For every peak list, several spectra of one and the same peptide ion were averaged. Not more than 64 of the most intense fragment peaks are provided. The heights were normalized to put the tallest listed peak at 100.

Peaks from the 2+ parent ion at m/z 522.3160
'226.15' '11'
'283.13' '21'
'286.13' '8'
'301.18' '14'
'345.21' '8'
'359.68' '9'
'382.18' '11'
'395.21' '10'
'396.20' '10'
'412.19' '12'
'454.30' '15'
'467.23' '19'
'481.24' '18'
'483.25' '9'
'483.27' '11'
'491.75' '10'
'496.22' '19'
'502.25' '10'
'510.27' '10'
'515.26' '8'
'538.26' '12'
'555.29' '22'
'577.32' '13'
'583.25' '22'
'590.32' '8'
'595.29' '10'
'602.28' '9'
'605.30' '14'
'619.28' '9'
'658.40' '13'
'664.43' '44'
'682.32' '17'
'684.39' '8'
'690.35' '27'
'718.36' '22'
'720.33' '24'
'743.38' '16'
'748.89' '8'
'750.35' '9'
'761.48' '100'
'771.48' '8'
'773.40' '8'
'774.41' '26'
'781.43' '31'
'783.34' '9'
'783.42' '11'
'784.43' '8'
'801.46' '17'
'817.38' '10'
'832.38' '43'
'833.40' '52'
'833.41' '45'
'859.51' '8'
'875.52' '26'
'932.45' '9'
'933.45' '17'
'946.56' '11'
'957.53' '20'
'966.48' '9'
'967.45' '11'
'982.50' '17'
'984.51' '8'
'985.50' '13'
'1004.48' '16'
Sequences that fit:
  PANPPLPLPK [almost certain, 99%]
PTMs: none
Molecular formula: C50H82N12O12
Theoretical neutral mass: 1042.6175 Da
Matched intensity: 24%
Bonds covered: 5 of 9
Residues whose order the peaks leave open: P5-L6, P7-K10
Explained peaks:
454.30,y4
664.43,y6
761.48,y7
875.52,y8
946.56,y9
283.13,b3
590.32,b6
226.15,y2-H2O
783.42,b8-NH3
784.43,b8-NH3 isotope

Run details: Sample from Zea mays. Frag. method: CID.